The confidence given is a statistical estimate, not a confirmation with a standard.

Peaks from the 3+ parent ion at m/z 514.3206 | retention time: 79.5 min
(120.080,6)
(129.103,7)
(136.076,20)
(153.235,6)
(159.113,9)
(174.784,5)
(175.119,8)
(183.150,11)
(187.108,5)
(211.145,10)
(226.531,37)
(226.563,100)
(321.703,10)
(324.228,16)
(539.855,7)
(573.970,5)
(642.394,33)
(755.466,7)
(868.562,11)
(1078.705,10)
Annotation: Y immonium 136.076, a2 159.113, y1 175.119, b2 187.108, y5²⁺ 321.703, int(LPL) 324.228, y9²⁺ 539.855, y5 642.394, y7 868.562, y9 1078.705
Top hit: VSYLPLIIPEIKR
Probability correct: 99%
Mods: none; Molecular formula: C74H125N17O18; Bonds covered: 5 of 12; From protein: Autophagy protein 5 (FOMPIDRAFT_1039826, S8G3X5); Protein positions: 61-73; Neutral mass: 1539.940 Da

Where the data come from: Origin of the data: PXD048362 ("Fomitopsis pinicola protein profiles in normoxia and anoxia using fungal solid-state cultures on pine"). The sample material stems from Fomitopsis pinicola. Peptides were produced with trypsin as the protease. Recorded on Orbitrap Exploris 480.